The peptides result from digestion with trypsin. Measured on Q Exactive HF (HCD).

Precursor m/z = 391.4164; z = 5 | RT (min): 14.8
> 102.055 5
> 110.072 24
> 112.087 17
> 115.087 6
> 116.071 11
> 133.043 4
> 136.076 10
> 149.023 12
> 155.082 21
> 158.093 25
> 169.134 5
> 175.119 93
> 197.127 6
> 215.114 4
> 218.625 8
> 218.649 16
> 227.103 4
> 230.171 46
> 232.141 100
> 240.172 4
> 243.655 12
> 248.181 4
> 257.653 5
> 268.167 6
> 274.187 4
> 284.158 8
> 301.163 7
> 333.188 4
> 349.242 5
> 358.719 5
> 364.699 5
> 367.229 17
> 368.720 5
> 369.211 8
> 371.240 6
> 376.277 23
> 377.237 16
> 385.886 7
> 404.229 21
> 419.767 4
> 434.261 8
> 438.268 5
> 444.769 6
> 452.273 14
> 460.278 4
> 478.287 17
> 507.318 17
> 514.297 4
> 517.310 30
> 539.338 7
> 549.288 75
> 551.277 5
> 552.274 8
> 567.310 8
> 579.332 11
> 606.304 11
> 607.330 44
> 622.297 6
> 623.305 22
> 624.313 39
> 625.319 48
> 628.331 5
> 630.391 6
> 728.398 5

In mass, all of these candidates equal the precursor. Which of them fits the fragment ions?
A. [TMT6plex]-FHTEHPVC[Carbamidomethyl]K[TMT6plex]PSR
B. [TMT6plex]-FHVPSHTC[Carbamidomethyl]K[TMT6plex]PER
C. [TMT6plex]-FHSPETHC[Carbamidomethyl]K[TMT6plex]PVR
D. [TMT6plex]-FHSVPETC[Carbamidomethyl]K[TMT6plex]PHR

The answer is C.

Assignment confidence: 99%
What each peak is: 175.12: y1, 230.17: tag ion, 158.09: y1-NH3, 110.07: imm H, 112.09: imm R-NH3, 377.24: b1, 371.24: y3, 444.77: y5++, 349.24: a1, 102.06: imm E, 257.65: b2++, 514.30: b2, 274.19: y2, 133.04: imm C(cam)